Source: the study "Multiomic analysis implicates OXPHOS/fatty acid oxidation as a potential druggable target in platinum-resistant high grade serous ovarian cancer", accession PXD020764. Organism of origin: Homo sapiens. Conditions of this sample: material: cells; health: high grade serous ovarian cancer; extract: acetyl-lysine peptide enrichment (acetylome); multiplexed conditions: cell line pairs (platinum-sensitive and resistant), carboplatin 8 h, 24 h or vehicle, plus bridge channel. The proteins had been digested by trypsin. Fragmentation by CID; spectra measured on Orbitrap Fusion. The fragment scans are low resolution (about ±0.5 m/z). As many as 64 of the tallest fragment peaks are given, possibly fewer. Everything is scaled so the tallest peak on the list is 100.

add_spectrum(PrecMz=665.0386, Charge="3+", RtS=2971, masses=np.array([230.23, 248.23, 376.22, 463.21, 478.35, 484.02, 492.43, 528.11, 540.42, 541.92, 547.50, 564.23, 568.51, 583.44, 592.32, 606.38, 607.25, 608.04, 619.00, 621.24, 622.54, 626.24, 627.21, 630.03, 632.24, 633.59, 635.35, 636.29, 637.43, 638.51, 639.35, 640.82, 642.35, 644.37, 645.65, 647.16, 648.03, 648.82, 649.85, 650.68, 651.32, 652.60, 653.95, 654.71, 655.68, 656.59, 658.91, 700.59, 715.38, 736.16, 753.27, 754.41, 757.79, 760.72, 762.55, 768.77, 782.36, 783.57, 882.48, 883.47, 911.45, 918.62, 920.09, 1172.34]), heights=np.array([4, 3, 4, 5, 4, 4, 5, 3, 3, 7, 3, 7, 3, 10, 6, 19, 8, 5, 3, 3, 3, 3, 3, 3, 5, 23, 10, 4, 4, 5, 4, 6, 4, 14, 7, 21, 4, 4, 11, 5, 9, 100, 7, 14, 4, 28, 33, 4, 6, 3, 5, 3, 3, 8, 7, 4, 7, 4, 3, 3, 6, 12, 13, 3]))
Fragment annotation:
mz,ion
376.22,y1
463.21,y2
564.23,y3
651.32,y4
782.36,y5
911.45,y6
647.16,y9^2
540.42,b3
492.43,b6^2
541.92,b7^2
606.38,b8^2
715.38,b10^2
658.91,precursor-H2O^3
Best candidate: (tmt)-GRPC(cam)K(ac)IVEMSTSK(tmt)
Assignment confidence: 0.99
Modifications: a TMT 6/10/11-plex tag on the N-terminus, carbamidomethylation on C4, acetylation on K5 and a TMT 6/10/11-plex tag on K13; Elemental formula: C79[13C]8H151N21[15N]2O25S2; Precursor error: +1.9 ppm; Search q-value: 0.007; Residues the ladder does not order: G1-P3, K5-I6